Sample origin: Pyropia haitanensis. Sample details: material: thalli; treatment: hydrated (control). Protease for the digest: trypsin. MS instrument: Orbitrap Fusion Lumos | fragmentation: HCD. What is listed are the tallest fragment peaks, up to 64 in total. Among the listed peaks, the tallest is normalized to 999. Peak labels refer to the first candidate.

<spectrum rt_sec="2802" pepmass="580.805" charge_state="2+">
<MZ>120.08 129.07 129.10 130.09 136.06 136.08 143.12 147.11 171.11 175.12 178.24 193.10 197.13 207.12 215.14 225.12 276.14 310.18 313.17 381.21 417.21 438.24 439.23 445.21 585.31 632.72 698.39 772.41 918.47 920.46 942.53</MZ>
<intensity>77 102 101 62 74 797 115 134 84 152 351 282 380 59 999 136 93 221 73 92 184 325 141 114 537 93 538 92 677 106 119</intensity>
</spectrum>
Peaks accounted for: 147.11 [y1 +K]; 310.18 [y2 +Y]; 381.21 [y3 +A]; 438.24 [y4 +G]; 585.31 [y5 +F]; 698.39 [y6 +L]; 918.47 [y8 +GY]; 129.10 [y1-H2O]; 130.09 [y1-NH3]; 225.12 [b2-H2O]; 445.21 [b4-H2O]; 215.14 [a2]; 129.07 [GA internal]; 276.14 [FGA internal]; 120.08 [F immonium]; 136.08 [Y immonium]
First choice: EIGYLFGAYK, almost certain, 99%
Cleavages seen: 7 of 9; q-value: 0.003; Measured neutral mass: 1159.595 Da